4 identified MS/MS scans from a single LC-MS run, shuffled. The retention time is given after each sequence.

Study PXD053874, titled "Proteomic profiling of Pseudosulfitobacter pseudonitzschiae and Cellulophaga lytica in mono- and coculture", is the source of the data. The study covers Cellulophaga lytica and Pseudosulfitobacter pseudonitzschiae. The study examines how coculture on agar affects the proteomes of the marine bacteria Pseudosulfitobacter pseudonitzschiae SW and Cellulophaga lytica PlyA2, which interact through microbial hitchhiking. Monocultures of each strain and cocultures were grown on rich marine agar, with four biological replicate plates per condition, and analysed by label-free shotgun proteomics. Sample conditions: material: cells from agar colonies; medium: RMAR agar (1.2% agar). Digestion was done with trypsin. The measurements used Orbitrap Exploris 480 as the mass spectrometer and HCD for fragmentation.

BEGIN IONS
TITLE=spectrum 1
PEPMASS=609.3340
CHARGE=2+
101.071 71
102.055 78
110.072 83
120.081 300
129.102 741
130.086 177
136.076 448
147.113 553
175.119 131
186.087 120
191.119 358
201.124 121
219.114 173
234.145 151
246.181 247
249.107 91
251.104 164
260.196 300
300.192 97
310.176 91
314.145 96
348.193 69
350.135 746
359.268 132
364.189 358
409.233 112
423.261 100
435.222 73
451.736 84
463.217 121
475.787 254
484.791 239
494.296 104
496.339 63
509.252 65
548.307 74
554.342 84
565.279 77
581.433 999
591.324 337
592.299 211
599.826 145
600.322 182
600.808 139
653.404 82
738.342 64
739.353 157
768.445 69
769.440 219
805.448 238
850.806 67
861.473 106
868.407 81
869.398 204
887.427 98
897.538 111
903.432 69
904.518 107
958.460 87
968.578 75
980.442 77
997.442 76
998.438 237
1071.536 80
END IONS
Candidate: GQQVTGVTVSNK (probable)
Fragment ions: y1 +K at 147.11; y3 +SN at 348.19; y5 +TV at 548.31; y8 +TGV at 805.45; y9 +V at 904.52; b2 +GQ at 186.09; b3 +Q at 314.15; b11 at 1071.54; y1-18 at 129.10; y1-17 at 130.09; p-18^2+ at 600.32; p-17^2+ at 600.81; imm(Q) at 101.07
tR = 11.7 min

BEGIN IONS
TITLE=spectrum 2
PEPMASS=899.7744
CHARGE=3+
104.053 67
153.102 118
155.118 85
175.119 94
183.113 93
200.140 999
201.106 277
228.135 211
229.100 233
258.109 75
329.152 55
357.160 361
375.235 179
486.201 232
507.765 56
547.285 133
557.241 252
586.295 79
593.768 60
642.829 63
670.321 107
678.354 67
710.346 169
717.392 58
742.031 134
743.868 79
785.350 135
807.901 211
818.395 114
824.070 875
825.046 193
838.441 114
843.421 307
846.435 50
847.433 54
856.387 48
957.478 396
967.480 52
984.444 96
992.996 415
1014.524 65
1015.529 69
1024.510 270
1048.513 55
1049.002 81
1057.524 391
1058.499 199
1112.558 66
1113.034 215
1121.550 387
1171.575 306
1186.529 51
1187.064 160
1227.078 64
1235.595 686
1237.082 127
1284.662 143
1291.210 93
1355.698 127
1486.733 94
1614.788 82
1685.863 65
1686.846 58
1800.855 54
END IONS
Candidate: NIPMQEALDAGAMALFGEKYGDTVR (secure)
Fragment ions: y1 +R at 175.12; y3 +TV at 375.24; y5 +GD at 547.29; y6 +Y at 710.35; y7 +K at 838.44; y8 +E at 967.48; y9 +G at 1024.51; y10 +F at 1171.58; y10^2+ at 586.30; y11 +L at 1284.66; y11^2+ at 642.83; y12 +A at 1355.70; y12^2+ at 678.35; y13 +M at 1486.73; y13^2+ at 743.87; y15 +GA at 1614.79; y15^2+ at 807.90; y16^2+ +A at 843.42; y17 +D at 1800.86; y18^2+ +L at 957.48; y19^2+ +A at 993.00; y20^2+ +E at 1057.52; y21^2+ +Q at 1121.55; y22^2+ +M at 1187.06; y23^2+ +P at 1235.60; y23^3+ at 824.07; b2 +NI at 228.14; y20-18^2+ at 1048.51; y20-17^2+ at 1049.00; y21-17^2+ at 1113.03; y23-17^2+ at 1227.08; a2 at 200.14; int PM-28 at 201.11; int PM at 229.10; int QE at 258.11; int PMQ at 357.16; int PMQE at 486.20; int PMQEA at 557.24; int PMQEAL at 670.32; imm(M) at 104.05
tR = 49.9 min

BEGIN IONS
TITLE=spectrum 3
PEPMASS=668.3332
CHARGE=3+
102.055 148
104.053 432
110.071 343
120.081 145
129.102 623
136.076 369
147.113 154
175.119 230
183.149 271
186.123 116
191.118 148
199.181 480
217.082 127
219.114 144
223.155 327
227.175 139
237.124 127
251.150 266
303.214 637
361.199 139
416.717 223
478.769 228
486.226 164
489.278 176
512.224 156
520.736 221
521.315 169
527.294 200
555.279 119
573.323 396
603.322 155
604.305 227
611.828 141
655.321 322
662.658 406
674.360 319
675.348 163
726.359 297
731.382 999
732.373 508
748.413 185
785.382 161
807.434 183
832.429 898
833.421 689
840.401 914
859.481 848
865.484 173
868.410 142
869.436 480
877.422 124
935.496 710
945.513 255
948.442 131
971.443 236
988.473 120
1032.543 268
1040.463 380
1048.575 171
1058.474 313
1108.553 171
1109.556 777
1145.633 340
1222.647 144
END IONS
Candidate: HIQFEANMSLTGANADKR (secure)
Fragment ions: y1 +R at 175.12; y2 +K at 303.21; y4 +AD at 489.28; y5 +N at 603.32; y6 +A at 674.36; y7 +G at 731.38; y8 +T at 832.43; y8^2+ at 416.72; y9 +L at 945.51; y10 +S at 1032.54; b2 +HI at 251.15; b5 +QFE at 655.32; b6 +A at 726.36; b7 +N at 840.40; b8 +M at 971.44; b8^2+ at 486.23; b9 +S at 1058.47; y16-17^2+ at 868.41; b3-18 at 361.20; b9-18 at 1040.46; b9-18^2+ at 520.74; a2 at 223.16; p-17^3+ at 662.66; imm(E) at 102.06; imm(M) at 104.05; imm(H) at 110.07; imm(F) at 120.08
Looks chimeric with: ERIQFGKPIGAYQLQQK (3+), giving y1 at 147.11; b4 at 527.29; y6 at 807.43; b7 at 859.48; y8 at 935.50; y9 at 1048.58; y10 at 1145.63
tR = 24.8 min

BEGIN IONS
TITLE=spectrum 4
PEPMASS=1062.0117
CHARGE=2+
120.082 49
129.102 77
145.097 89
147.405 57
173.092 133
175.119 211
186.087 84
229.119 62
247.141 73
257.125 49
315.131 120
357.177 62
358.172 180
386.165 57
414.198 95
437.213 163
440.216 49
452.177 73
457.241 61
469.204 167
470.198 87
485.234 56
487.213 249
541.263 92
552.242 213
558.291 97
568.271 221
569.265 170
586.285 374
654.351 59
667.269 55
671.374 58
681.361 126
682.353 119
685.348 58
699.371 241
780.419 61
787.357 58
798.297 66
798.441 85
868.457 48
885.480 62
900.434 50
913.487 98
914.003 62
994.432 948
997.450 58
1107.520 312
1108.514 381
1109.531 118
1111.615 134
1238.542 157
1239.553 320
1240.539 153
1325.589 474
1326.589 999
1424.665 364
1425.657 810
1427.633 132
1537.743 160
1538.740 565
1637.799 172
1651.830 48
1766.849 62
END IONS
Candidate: TAGQEVIVSMLPVMDDFDR (secure)
Fragment ions: y1 +R at 175.12; y3 +FD at 437.21; y4 +D at 552.24; y5 +D at 667.27; y6 +M at 798.30; y8 +PV at 994.43; y9 +L at 1107.52; y10 +M at 1238.54; y11 +S at 1325.59; y12 +V at 1424.67; y13 +I at 1537.74; b2 +TA at 173.09; b4 +GQ at 358.17; b5 +E at 487.21; b6 +V at 586.29; b7 +I at 699.37; b8 +V at 798.44; b9 +S at 885.48; b5-18 at 469.20; b6-18 at 568.27; b6-17 at 569.27; b7-18 at 681.36; b7-17 at 682.35; b8-18 at 780.42; b9-17 at 868.46; a2 at 145.10; a6 at 558.29; a7 at 671.37; int GQ at 186.09; int EV at 229.12; int AGQ at 257.13; int GQE at 315.13; int QEV at 357.18; int AGQE at 386.17; int GQEV at 414.20; imm(F) at 120.08; y9 iso1 at 1108.51
tR = 49.0 min